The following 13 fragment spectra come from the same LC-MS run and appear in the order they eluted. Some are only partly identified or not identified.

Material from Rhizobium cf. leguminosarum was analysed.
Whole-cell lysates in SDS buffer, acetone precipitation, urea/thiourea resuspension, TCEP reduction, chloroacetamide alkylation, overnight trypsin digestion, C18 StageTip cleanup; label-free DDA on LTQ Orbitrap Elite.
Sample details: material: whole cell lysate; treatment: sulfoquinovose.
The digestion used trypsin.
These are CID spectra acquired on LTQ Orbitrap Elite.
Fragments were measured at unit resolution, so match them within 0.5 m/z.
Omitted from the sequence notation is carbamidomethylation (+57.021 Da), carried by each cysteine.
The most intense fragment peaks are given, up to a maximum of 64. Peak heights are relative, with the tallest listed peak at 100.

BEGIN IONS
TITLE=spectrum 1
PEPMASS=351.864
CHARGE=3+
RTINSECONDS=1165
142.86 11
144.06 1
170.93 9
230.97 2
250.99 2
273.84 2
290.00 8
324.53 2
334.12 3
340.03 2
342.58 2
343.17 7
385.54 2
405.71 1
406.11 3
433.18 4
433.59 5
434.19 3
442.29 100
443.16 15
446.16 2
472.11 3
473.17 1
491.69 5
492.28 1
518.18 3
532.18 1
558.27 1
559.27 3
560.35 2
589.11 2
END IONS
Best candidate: AVIHVQSSGR
Estimated probability: 0.90
Modifications: none; Monoisotopic mass: 1052.5727 Da; Bonds covered: 4 of 9; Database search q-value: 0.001; Neutral mass: 1052.570 Da; Order taken from the database: H4-Q6, S7-R10
Marked peaks:
- y(4), 406.11
- y(8)^2, 442.29
- y(9)^2, 491.69
- b(2), 170.93
- b(3)^2, 142.86

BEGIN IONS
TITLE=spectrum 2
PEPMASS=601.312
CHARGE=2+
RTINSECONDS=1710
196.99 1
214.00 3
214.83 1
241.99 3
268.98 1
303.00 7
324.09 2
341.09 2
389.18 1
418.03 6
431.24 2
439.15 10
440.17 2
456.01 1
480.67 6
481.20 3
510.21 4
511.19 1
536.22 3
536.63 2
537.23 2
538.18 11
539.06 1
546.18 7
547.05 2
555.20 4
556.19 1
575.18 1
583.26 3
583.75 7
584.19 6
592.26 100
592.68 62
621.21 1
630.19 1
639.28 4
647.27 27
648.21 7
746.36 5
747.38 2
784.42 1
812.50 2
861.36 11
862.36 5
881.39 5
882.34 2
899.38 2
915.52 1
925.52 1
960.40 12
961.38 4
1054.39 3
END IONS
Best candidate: QIVDVTQDQR
Estimated probability: 0.99
Modifications: none; Monoisotopic mass: 1200.6099 Da; Bonds covered: 7 of 9; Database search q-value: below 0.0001; Neutral mass: 1200.609 Da; Order taken from the database: Q1-I2, Q9-R10
Marked peaks:
- y(2), 303.00
- y(3), 418.03
- y(4), 546.18
- y(5), 647.27
- y(6), 746.36
- y(7), 861.36
- y(8), 960.40
- y(8)^2, 480.67
- b(2), 241.99
- b(3), 341.09
- b(5), 555.20
- b(8), 899.38
- b(4)-17, 439.15
- b(5)-17, 538.18
- b(6)-17, 639.28
- b(8)-18, 881.39
- a(2), 214.00
- prec-18^2, 592.26
- b(4)-17 isotope, 440.17
- b(5)-17 isotope, 539.06
- y(4) isotope, 547.05
- b(5) isotope, 556.19
- y(5) isotope, 648.21
- y(6) isotope, 747.38
- y(7) isotope, 862.36
- y(8) isotope, 961.38

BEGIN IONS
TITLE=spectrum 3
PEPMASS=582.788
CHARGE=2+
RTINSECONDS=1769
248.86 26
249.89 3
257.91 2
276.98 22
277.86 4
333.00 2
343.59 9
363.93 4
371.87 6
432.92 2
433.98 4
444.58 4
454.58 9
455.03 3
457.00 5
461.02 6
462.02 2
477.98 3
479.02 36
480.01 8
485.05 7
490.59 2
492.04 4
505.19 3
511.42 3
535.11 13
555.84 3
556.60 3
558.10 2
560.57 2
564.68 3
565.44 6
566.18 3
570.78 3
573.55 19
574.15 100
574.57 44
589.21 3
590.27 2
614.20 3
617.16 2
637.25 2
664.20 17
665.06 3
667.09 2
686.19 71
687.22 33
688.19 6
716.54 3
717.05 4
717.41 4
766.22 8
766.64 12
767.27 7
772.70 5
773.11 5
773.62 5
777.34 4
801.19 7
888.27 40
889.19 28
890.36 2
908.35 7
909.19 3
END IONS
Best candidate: YISDPPPGYR
Estimated probability: 0.95
Modifications: none; Monoisotopic mass: 1163.5611 Da; Bonds covered: 5 of 9; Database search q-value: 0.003; Neutral mass: 1163.561 Da; Order taken from the database: Y1-I2, P7-R10
Marked peaks:
- y(4), 492.04
- y(5), 589.21
- y(6), 686.19
- y(6)^2, 343.59
- y(7), 801.19
- y(8), 888.27
- b(2), 276.98
- b(4), 479.02
- b(4)-18, 461.02
- b(5)-18, 558.10
- prec-18^2, 573.55
- prec-17^2, 574.57
- b(4)-18 isotope, 462.02
- b(4) isotope, 480.01
- y(6) isotope, 687.22
- y(8) isotope, 889.19

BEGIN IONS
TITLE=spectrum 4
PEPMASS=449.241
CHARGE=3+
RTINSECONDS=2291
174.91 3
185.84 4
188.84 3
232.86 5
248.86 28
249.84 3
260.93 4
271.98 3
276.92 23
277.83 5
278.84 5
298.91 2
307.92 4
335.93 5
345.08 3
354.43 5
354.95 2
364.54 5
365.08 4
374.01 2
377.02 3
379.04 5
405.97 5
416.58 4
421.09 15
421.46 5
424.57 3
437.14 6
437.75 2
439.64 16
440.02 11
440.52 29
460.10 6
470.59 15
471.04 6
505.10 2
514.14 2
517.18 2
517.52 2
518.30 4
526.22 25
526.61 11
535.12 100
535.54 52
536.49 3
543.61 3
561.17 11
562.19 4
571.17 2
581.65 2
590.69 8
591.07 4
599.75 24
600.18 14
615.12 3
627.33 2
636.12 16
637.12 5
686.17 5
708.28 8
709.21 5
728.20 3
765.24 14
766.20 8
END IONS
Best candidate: FEEVILTHTTR
Estimated probability: 0.99
Modifications: none; Monoisotopic mass: 1344.7038 Da; Bonds covered: 4 of 10; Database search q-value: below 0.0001; Neutral mass: 1344.701 Da; Order taken from the database: I5-R11
Marked peaks:
- y(7)^2, 421.09
- y(8)^2, 470.59
- y(9)^2, 535.12
- y(10)^2, 599.75
- b(2), 276.92
- b(4), 505.10

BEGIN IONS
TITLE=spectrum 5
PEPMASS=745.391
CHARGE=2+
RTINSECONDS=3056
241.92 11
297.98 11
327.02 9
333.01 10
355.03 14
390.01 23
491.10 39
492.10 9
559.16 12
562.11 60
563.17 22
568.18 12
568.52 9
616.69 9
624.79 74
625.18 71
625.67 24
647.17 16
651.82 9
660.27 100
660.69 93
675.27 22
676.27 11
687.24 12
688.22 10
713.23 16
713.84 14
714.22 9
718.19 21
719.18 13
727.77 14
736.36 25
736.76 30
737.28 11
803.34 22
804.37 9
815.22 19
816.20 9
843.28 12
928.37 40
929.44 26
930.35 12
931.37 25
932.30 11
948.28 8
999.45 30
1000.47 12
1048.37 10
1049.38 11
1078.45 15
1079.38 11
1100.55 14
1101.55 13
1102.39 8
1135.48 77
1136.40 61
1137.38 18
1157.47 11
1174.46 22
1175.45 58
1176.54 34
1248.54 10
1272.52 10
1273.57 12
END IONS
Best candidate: AVALGM(+15.99)QQIATGDAK
Estimated probability: 0.90
Modifications: oxidation on M6; Monoisotopic mass: 1488.7606 Da; Bonds covered: 12 of 14; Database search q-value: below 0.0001; Neutral mass: 1488.767 Da; Order taken from the database: A1-V2, A14-K15
Marked peaks:
- y(3), 333.01
- y(4), 390.01
- y(5), 491.10
- y(6), 562.11
- y(7), 675.27
- y(8), 803.34
- y(9), 931.37
- y(10), 1078.45
- y(11), 1135.48
- y(11)^2, 568.18
- y(12), 1248.54
- y(12)^2, 624.79
- y(13)^2, 660.27
- b(3), 241.92
- b(4), 355.03
- b(6), 559.16
- b(7), 687.24
- b(8), 815.22
- b(9), 928.37
- b(10), 999.45
- b(11), 1100.55
- b(12), 1157.47
- b(13), 1272.52
- prec-18^2, 736.36
- y(5) isotope, 492.10
- y(6) isotope, 563.17
- y(7) isotope, 676.27
- y(8) isotope, 804.37
- b(8) isotope, 816.20
- b(9) isotope, 929.44
- y(9) isotope, 932.30
- b(10) isotope, 1000.47
- y(10) isotope, 1079.38
- y(11) isotope, 1136.40

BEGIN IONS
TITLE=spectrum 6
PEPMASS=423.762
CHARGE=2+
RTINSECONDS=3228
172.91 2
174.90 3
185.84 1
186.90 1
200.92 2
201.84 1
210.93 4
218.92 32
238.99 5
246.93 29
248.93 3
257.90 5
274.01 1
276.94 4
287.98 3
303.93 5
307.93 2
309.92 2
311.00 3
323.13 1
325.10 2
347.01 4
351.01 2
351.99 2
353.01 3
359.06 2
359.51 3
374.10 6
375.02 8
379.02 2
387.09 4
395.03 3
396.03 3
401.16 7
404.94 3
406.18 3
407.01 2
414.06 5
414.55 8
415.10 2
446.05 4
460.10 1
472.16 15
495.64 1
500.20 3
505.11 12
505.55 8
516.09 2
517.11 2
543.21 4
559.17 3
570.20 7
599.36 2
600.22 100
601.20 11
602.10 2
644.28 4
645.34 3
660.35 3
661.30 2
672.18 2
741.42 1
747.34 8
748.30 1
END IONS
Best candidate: VFGAAILR
Estimated probability: 0.99
Modifications: none; Monoisotopic mass: 845.5123 Da; Bonds covered: 7 of 7; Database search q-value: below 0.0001; Neutral mass: 845.509 Da; Order taken from the database: none
Marked peaks:
- y(1), 174.90
- y(2), 287.98
- y(3), 401.16
- y(4), 472.16
- y(5), 543.21
- y(6), 600.22
- y(7), 747.34
- y(7)^2, 374.10
- b(2), 246.93
- b(3), 303.93
- b(4), 375.02
- b(5), 446.05
- b(6), 559.17
- b(7), 672.18
- a(2), 218.92
- a(4), 347.01
- a(7), 644.28
- prec-18^2, 414.55
- y(6) isotope, 601.20
- y(7) isotope, 748.30

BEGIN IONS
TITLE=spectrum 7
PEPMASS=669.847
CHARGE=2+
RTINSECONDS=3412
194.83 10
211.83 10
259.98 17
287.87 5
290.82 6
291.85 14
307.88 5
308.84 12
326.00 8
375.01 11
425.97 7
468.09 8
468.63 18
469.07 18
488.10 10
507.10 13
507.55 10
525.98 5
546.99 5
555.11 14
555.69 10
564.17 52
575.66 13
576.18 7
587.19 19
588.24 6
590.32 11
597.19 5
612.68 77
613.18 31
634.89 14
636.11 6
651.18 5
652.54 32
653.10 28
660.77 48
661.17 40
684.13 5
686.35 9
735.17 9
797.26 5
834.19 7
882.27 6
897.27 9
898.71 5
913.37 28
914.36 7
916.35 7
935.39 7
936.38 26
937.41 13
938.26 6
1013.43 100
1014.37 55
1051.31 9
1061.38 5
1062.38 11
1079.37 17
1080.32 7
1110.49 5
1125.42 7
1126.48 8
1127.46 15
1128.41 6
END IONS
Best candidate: NPNPDDVVIDIK
Estimated probability: 0.99
Modifications: none; Monoisotopic mass: 1337.6827 Da; Bonds covered: 9 of 11; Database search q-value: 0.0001; Neutral mass: 1337.679 Da; Order taken from the database: I11-K12
Marked peaks:
- y(2), 259.98
- y(3), 375.01
- y(4), 488.10
- y(5), 587.19
- y(6), 686.35
- y(8), 916.35
- y(9), 1013.43
- y(9)^2, 507.10
- y(10), 1127.46
- y(10)^2, 564.17
- y(11)^2, 612.68
- b(3), 326.00
- b(6), 653.10
- b(10), 1079.37
- y(10)-17, 1110.49
- b(2)-17, 194.83
- b(3)-18, 307.88
- b(7)-17, 735.17
- b(8)-17, 834.19
- b(10)-18, 1061.38
- b(10)-17, 1062.38
- a(9), 936.38
- prec-18^2, 660.77
- y(5) isotope, 588.24
- y(9) isotope, 1014.37
- b(10) isotope, 1080.32
- y(10) isotope, 1128.41

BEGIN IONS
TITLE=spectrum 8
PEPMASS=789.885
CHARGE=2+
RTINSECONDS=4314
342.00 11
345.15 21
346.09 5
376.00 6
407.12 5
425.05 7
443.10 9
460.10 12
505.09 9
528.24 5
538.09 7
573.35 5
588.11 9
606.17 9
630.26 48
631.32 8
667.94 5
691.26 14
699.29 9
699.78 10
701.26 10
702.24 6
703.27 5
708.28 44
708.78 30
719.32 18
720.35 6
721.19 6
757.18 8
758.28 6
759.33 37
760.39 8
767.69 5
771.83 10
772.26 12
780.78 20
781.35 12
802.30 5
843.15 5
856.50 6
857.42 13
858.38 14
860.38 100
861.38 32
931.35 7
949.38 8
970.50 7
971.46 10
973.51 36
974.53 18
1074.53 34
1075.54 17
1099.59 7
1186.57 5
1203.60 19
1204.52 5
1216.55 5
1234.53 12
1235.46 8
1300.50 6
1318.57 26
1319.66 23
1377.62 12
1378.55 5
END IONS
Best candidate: YPDETITEGLDGLR
Estimated probability: 0.99
Modifications: none; Monoisotopic mass: 1577.7573 Da; Bonds covered: 11 of 13; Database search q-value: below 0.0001; Neutral mass: 1577.755 Da; Order taken from the database: G12-R14
Marked peaks:
- y(3), 345.15
- y(4), 460.10
- y(5), 573.35
- y(6), 630.26
- y(7), 759.33
- y(8), 860.38
- y(9), 973.51
- y(10), 1074.53
- y(11), 1203.60
- y(12), 1318.57
- y(13)^2, 708.28
- b(3), 376.00
- b(4), 505.09
- b(5), 606.17
- b(6), 719.32
- b(8), 949.38
- b(11), 1234.53
- y(4)-17, 443.10
- y(11)-17, 1186.57
- y(12)-18, 1300.50
- y(13)-18^2, 699.29
- b(5)-18, 588.11
- b(6)-18, 701.26
- b(7)-18, 802.30
- b(8)-18, 931.35
- b(11)-18, 1216.55
- a(6), 691.26
- prec-18^2, 780.78
- y(6) isotope, 631.32
- b(6) isotope, 720.35
- y(7) isotope, 760.39
- y(8) isotope, 861.38
- y(9) isotope, 974.53
- y(10) isotope, 1075.54
- y(11) isotope, 1204.52
- b(11) isotope, 1235.46
- y(12) isotope, 1319.66

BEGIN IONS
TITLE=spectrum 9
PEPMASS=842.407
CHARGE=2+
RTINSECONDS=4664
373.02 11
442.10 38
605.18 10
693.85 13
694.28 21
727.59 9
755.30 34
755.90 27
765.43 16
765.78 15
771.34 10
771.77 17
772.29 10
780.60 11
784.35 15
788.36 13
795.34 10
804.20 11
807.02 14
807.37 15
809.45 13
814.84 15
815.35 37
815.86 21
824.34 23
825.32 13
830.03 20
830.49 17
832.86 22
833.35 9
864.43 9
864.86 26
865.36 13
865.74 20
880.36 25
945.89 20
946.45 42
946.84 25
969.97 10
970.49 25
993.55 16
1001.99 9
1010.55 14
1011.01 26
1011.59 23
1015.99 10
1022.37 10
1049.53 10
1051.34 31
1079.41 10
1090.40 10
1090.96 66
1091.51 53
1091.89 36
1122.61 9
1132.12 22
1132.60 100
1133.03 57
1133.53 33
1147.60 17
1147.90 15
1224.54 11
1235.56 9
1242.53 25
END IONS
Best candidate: EIGDFEISVSAYPEK
Estimated probability: 0.65
Next best: other, probability 0.35
Neutral mass: 1682.799 Da
Marked peaks:
- y(3), 373.02
- y(6), 694.28
- y(8), 880.36
- y(9), 993.55
- y(10), 1122.61
- b(7), 804.20
- prec-18^2, 833.35

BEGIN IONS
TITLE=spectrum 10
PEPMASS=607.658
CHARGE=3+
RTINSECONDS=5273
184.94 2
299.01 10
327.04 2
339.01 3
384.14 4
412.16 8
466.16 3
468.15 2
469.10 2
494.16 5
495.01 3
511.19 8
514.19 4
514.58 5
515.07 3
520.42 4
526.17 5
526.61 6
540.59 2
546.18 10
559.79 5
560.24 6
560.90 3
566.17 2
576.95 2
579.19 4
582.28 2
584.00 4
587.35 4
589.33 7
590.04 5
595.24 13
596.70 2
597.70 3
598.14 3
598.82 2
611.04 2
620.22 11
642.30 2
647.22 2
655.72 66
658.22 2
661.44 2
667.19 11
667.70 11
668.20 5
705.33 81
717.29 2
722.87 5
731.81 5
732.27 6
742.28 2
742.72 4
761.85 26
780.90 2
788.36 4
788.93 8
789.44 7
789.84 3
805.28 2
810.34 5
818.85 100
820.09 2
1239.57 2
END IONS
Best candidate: AINLVAPSTLDDLWHR
Estimated probability: 0.90
Modifications: none; Monoisotopic mass: 1819.9581 Da; Bonds covered: 5 of 15; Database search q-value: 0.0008; Neutral mass: 1819.952 Da; Order taken from the database: A1-I2, P7-R16
Marked peaks:
- y(10), 1239.57
- y(10)^2, 620.22
- y(11)^2, 655.72
- y(12)^2, 705.33
- y(13)^2, 761.85
- y(14)^2, 818.85
- y(14)^3, 546.18
- b(2), 184.94
- b(3), 299.01
- b(4), 412.16
- b(5), 511.19
- b(6), 582.28
- b(5)-17, 494.16

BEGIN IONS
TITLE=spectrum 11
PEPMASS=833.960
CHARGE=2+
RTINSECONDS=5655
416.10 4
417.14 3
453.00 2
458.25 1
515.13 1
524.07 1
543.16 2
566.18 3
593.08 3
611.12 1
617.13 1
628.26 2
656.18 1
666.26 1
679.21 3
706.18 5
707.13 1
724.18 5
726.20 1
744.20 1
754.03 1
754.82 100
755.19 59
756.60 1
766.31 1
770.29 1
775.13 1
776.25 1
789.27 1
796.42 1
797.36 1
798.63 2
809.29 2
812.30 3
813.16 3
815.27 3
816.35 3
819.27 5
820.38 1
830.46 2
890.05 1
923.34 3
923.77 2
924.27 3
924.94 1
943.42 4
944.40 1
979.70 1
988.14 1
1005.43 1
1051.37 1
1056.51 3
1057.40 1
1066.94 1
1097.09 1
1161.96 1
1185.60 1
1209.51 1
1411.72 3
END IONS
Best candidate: SAPPEELIPQFGLIR
Estimated probability: 0.99
Modifications: none; Monoisotopic mass: 1665.9090 Da; Bonds covered: 5 of 14; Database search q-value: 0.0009; Neutral mass: 1665.905 Da; Order taken from the database: S1-A2, P4-E6, P9-R15
Marked peaks:
- y(7)^2, 416.10
- y(8), 943.42
- y(9), 1056.51
- y(12), 1411.72
- y(13)^2, 754.82
- b(7), 724.18
- y(7)-18, 812.30
- b(6)-18, 593.08
- b(7)-18, 706.18
- b(8)-18, 819.27
- b(7)-18 isotope, 707.13
- b(8)-18 isotope, 820.38
- y(8) isotope, 944.40
- y(9) isotope, 1057.40

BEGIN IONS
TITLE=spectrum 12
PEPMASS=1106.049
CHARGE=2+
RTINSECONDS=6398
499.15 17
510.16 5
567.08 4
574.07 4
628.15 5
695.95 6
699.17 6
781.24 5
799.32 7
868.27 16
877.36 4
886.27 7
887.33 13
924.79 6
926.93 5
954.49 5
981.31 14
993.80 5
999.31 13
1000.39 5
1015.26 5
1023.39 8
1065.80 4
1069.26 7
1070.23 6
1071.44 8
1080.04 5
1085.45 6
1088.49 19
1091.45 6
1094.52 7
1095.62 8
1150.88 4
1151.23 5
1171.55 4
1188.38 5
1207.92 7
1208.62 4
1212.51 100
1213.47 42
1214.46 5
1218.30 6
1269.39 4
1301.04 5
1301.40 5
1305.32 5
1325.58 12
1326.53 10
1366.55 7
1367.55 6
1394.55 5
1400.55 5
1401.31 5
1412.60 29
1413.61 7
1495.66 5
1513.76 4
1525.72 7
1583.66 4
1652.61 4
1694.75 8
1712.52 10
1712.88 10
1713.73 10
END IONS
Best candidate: DVLDGGEISLPIDGMAEPNLR
Estimated probability: 0.90
Modifications: none; Monoisotopic mass: 2210.0889 Da; Bonds covered: 8 of 20; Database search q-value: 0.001; Neutral mass: 2210.083 Da; Order taken from the database: D1-E7, P11-D13, G14-M15, P18-R21
Marked peaks:
- y(4), 499.15
- y(5), 628.15
- y(6), 699.17
- y(8), 887.33
- y(11), 1212.51
- y(12), 1325.58
- y(13), 1412.60
- y(14), 1525.72
- b(8), 799.32
- b(9), 886.27
- b(10), 999.31
- b(16), 1583.66
- b(17), 1712.52
- y(13)-18, 1394.55
- b(8)-18, 781.24
- b(9)-18, 868.27
- b(10)-18, 981.31
- b(10) isotope, 1000.39
- y(11) isotope, 1213.47
- y(12) isotope, 1326.53
- y(13) isotope, 1413.61

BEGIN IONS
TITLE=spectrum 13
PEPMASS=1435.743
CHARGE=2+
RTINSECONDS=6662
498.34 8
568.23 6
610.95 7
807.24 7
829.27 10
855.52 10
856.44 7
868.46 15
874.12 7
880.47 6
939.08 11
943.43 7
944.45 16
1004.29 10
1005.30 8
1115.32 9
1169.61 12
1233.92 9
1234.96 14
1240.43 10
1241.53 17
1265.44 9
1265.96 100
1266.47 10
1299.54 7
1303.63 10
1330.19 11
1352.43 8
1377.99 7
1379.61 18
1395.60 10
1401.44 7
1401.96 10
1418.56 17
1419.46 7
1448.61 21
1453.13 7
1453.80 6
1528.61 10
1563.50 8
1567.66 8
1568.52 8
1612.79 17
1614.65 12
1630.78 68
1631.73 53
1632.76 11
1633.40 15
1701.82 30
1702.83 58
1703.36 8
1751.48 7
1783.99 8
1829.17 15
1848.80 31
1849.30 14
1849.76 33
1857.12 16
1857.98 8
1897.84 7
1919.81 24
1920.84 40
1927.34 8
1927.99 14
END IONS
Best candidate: LVQPGFPIVAFAPDDAAFANNVQALER
Estimated probability: 0.90
Modifications: none; Monoisotopic mass: 2869.4763 Da; Bonds covered: 12 of 26; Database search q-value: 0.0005; Neutral mass: 2869.471 Da; Order taken from the database: V2-Q3, P4-F6, P7-V9, P13-D14, A16-F18, N21-R27
Marked peaks:
- y(7), 829.27
- y(8), 943.43
- y(12), 1303.63
- y(13), 1418.56
- y(15), 1630.78
- y(16), 1701.82
- y(17), 1848.80
- y(18), 1919.81
- y(21)^2, 1115.32
- y(24)^2, 1265.96
- y(26)^2, 1379.61
- b(11), 1169.61
- b(15), 1567.66
- b(18), 1857.12
- b(19), 1927.99
- y(15)-18, 1612.79
- y(13) isotope, 1419.46
- b(15) isotope, 1568.52
- y(15) isotope, 1631.73
- b(18) isotope, 1857.98